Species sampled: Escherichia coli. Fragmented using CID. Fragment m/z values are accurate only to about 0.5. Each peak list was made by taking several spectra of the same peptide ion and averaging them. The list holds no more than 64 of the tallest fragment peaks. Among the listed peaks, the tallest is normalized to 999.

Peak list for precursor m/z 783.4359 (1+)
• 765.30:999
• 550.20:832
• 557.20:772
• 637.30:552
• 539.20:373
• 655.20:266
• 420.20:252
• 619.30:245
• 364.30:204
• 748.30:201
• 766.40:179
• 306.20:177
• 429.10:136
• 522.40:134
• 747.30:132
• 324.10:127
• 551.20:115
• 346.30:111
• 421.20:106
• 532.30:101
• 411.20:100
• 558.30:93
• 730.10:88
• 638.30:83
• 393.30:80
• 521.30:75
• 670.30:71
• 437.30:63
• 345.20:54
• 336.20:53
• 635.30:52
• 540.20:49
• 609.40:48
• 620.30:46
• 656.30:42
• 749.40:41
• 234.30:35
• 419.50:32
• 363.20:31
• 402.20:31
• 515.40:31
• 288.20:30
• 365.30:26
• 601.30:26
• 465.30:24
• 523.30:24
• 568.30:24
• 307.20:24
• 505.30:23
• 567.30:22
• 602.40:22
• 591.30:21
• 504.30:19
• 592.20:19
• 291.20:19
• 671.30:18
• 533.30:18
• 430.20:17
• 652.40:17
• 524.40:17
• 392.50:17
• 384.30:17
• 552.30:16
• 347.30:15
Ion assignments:
420.20,y4
557.20,y5
550.20,b5
637.30,b6
539.20,y5-H2O
532.30,b5-H2O
619.30,b6-H2O
336.20,a3
765.30,precursor-H2O
533.30,b5-H2O M+1
540.20,y5-H2O M+1
551.20,b5 M+1
558.30,y5 M+1
620.30,b6-H2O M+1
638.30,b6 M+1
ID: LLHGESK (99%)
Calculated mass: 782.4287 Da